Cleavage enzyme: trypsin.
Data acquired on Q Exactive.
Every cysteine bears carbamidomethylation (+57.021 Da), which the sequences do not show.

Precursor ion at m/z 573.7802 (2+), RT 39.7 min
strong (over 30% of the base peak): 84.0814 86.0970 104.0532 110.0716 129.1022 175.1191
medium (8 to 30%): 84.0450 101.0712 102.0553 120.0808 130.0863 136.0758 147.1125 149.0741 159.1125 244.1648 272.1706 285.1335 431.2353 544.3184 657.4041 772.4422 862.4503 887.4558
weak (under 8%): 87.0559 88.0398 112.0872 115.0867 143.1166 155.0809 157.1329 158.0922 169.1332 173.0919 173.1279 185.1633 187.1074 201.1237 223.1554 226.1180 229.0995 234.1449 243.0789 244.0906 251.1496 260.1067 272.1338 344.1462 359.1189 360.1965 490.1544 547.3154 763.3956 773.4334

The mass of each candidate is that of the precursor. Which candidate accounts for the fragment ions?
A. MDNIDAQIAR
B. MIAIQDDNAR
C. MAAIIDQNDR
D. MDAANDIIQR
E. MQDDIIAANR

Option E, MQDDIIAANR. Ion types: b and y; matched: 1 for A, 2 for B, 1 for C, 1 for D and 9 for E.

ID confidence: confident, 99%
Fragment assignments: immonium Q-17 (84.0450), immonium L/I (86.0970), immonium N (87.0559), immonium D (88.0398), immonium Q (101.0712), immonium M (104.0532), immonium R-17 (112.0872), y1-17 (158.0922), y1 (175.1191), b2-17 (243.0789), internal QD (244.0906), b2 (260.1067), y2-17 (272.1338), internal DDI (344.1462), internal QDD (359.1189), y3 (360.1965), y4 (431.2353), b4 (490.1544), y5 (544.3184), y6 (657.4041), y7 (772.4422), y8 (887.4558)